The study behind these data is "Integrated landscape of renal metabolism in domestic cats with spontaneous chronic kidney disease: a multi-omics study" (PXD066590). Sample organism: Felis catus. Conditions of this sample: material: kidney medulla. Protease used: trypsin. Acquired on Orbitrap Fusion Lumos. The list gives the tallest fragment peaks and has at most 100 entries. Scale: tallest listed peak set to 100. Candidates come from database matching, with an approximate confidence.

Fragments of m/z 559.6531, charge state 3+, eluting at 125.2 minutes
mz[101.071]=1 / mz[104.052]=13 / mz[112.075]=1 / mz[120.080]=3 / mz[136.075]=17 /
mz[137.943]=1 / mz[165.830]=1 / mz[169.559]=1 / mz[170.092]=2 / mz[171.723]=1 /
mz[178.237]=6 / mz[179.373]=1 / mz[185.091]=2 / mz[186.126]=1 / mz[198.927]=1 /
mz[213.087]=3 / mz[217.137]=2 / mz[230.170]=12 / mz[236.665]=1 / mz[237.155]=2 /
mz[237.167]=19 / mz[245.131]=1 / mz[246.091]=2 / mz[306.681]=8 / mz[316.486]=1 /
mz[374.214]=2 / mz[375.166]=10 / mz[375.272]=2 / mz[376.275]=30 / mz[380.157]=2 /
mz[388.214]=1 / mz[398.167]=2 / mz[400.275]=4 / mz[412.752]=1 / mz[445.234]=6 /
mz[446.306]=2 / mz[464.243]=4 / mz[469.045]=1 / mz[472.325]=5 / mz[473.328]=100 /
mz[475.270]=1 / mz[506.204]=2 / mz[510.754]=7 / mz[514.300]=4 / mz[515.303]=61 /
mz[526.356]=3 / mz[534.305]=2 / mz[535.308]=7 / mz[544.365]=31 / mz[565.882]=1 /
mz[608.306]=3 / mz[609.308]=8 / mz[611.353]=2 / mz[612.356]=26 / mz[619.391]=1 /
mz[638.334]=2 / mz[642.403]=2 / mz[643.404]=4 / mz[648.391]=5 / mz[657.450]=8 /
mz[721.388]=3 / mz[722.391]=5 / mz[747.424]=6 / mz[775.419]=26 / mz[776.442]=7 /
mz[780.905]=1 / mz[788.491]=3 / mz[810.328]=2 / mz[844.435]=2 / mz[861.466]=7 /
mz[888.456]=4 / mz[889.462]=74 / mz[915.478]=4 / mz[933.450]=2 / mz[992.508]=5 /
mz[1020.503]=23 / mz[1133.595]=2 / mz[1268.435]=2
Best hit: [+229.1629]-GLDPYNMLAPK[+229.1629]
Assignment confidence: 99%
Modified residues: a TMT 6/10/11-plex tag on the N-terminus and a TMT 6/10/11-plex tag on K11; Molecular formula: C71[13C]8H127N15[15N]2O20S; Calculated monoisotopic mass: 1675.9373 Da; Precursor error: +0.1 ppm; Bond coverage: 9 of 10; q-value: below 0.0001; Source protein: Cytochrome c oxidase subunit 5B, mitochondrial (COX5B, A0ABI7XUB4); Residues: 58-68; Organism: Felis catus; Neutral mass: 1675.937 Da
Annotation: 104.05 -> immonium M, 136.08 -> immonium Y, 185.09 -> internal DP-CO, 213.09 -> internal DP, 217.14 -> internal ML-CO, 230.17 -> intact tag, 237.17 -> y2++, 245.13 -> internal ML, 246.09 -> internal NM, 375.17 -> internal PYN, 376.28 -> y1, 400.28 -> b2, 473.33 -> y2, 506.20 -> internal PYNM, 515.30 -> b3, 526.36 -> y3-H2O, 544.37 -> y3, 612.36 -> b4, 657.45 -> y4, 747.42 -> a5, 775.42 -> b5, 788.49 -> y5, 861.47 -> a6, 889.46 -> b6, 992.51 -> a7, 1020.50 -> b7, 1133.60 -> b8